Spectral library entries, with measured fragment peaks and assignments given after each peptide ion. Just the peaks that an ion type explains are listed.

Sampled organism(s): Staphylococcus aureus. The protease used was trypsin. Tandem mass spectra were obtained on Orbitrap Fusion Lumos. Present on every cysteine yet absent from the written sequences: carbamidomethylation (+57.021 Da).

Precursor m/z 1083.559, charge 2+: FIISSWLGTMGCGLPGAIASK
120.081	5	F immonium
147.113	3	y1
159.091	5	W immonium
226.119	6	internal-PGA
233.165	19	a2
234.144	4	y2
261.159	20	b2
305.181	10	y3
339.203	6	internal-LPGA
343.141	5	internal-SSW-H2O
361.151	4	internal-SSW
374.244	4	b3
410.239	8	internal-PGAIA
418.265	5	y4
474.235	4	internal-ISSW
530.300	5	b5-H2O
625.365	4	y7-H2O
643.378	100	y7
813.483	7	y9
1030.534	22	y11
1161.575	5	y12
1319.639	35	y14
1432.717	18	y15
How sure: 99%

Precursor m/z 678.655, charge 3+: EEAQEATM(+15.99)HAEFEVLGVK
129.103	11	y1-H2O
147.113	22	y1
200.104	24	internal-AQ
231.099	38	a2
241.083	37	b2-H2O
258.110	11	internal-QE
259.094	23	b2
303.205	31	y3
312.121	25	b3-H2O
329.148	26	internal-EAQ
416.290	25	y4
440.178	10	b4-H2O
515.359	12	y5
638.327	11	y11++
715.368	12	y13-H2O++
791.471	24	y7
920.517	48	y8
991.554	74	y9
1128.614	100	y10
1376.705	43	y12
1383.737	40	y13-CH4SO
1447.733	80	y13
1512.771	49	y14-CH4SO
1558.769	54	y14-H2O
1576.781	64	y14
1686.813	28	y15-H2O
1687.816	51	y15-NH3
How sure: 99%

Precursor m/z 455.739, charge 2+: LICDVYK
129.102	6	y1-H2O
130.086	4	y1-NH3
133.043	4	C(cam) immonium
136.076	5	Y immonium
147.113	10	y1
199.180	56	a2
227.175	5	b2
274.121	3	internal-IC
276.065	29	internal-CD
292.165	4	y2-H2O
310.176	32	y2
375.133	46	internal-CDV
389.149	16	internal-ICD
409.245	13	y3
488.217	6	internal-ICDV
524.271	11	y4
538.195	6	internal-CDVY
667.276	4	y5-NH3
684.301	100	y5
797.384	39	y6
How sure: 99%

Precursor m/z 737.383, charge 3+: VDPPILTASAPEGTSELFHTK
187.107	5	a2
187.143	10	internal-LT-CO
199.107	6	internal-PE-CO
215.101	5	b2
215.139	6	internal-LT
227.102	9	internal-PE
308.196	8	internal-PPI
385.220	7	y3
421.281	10	internal-PPIL
522.328	5	internal-PPILT
532.287	9	y4
593.365	8	internal-PPILTA
645.374	8	y5
774.412	11	y6
861.443	26	y7
962.487	7	y8
1001.508	6	y9-H2O
1019.513	39	y9
1130.549	6	y10-H2O
1148.555	17	y10
1227.597	29	y11-H2O
1245.613	100	y11
1403.685	8	y13
How sure: 99%